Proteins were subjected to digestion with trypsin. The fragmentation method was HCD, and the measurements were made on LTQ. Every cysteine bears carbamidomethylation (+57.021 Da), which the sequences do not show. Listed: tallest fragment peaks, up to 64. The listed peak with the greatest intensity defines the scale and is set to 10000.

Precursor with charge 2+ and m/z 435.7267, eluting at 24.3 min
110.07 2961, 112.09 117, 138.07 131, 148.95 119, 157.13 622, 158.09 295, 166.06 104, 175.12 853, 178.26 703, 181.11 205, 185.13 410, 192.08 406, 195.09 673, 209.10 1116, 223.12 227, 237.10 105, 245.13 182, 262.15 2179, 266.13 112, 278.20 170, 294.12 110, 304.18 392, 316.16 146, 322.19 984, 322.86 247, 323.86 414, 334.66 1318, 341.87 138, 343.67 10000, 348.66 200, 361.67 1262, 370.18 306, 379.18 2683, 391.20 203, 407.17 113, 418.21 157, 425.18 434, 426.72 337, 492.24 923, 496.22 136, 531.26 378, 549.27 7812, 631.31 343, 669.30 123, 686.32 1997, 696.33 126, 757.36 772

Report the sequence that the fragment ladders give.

For precursor m/z 435.7267 and charge 2+: neutral mass 869.439 Da.

Starting from water plus a proton (19.018), the y series reads from the C-terminus:
y1 175.12: +156.10 = R
y2 262.15: +87.03 = S
y3 391.20: +129.05 = E
y4 492.24: +101.04 = T
y5 549.27: +57.03 = G
y6 686.32: +137.05 = H
y7 757.36: +71.04 = A
Beyond the last y ion, up to the whole peptide (MH+): 113.09 = L/I

b ions read from the N-terminal end; the starting point is a proton (1.007):
b2 185.13: +184.12 = a gap that could be A + L/I
b3 322.19: +137.06 = H
b ion 696.33: +374.14 = residues not identified by this step
From the final b ion to the whole peptide (MH+ minus water): 156.11 = R

The spectrum matches IAHGTESR, whose calculated mass is 869.436 Da. Caveat: nothing in these steps tells L from I.

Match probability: 99%
Annotated peaks: 110.07 (immonium H), 112.09 (immonium R-NH3), 157.13 (a2), 158.09 (y1-NH3), 175.12 (y1), 181.11 (internal AH-CO), 185.13 (b2), 195.09 (internal HG), 209.10 (internal AH), 245.13 (y2-NH3), 262.15 (y2), 266.13 (internal AHG), 304.18 (b3-H2O), 322.19 (b3), 334.66 (y6-H2O++), 343.67 (y6++), 370.18 (y7-H2O++), 379.18 (y7++), 391.20 (y3), 425.18 (internal HGTE), 426.72 (prec-H2O++), 492.24 (y4), 531.26 (y5-H2O), 549.27 (y5), 669.30 (y6-NH3), 686.32 (y6), 696.33 (b7), 757.36 (y7)